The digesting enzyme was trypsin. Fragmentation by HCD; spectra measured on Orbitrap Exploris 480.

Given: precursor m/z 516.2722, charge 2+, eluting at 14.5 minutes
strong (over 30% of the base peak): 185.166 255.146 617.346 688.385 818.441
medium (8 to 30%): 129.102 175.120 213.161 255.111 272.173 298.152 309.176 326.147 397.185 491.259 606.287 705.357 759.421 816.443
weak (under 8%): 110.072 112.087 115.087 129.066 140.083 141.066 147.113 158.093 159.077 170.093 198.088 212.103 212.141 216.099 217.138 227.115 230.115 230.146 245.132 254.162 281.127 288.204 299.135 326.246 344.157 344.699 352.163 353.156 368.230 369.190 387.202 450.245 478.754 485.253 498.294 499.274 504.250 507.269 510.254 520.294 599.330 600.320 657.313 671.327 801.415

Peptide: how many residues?
Peptide length = 11 residues.

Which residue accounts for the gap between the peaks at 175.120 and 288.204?
The interval measures 113.084 and matches leucine or isoleucine (L/I), residue mass 113.084.

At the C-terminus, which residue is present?
Arginine [R].

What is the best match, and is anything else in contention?
GGTGAAPTMIR
How sure: 99%
Alternative assignments: none

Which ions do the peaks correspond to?
175.120 (y1); 288.204 (y2); 520.294 (y4); 617.346 (y5); 309.176 (y5^2+); 688.385 (y6); 344.699 (y6^2+); 759.421 (y7); 816.443 (y8); 216.099 (b3); 344.157 (b5); 158.093 (y1-NH3); 600.320 (y5-NH3); 450.245 (y9-H2O^2+); 478.754 (y10-H2O^2+); 198.088 (b3-H2O); 255.111 (b4-H2O); 326.147 (b5-H2O); 397.185 (b6-H2O); 507.269 (precursor-H2O^2+); 129.066 (int. GA); 141.066 (int. GT-H2O); 159.077 (int. GT); 212.103 (int. TGA-H2O); 217.138 (int. MI-CO); 230.115 (int. TGA); 245.132 (int. MI); 112.087 (imm(R-NH3))

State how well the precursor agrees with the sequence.
Compared with the calculated m/z (516.2688), the error amounts to +6.7 ppm.

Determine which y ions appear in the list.
y1, y2, y4, y5, y6, y7 and y8.

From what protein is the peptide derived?
glutamate synthase (NADPH) (DVU_1823, Q72B16, Nitratidesulfovibrio vulgaris), residues 345 to 355.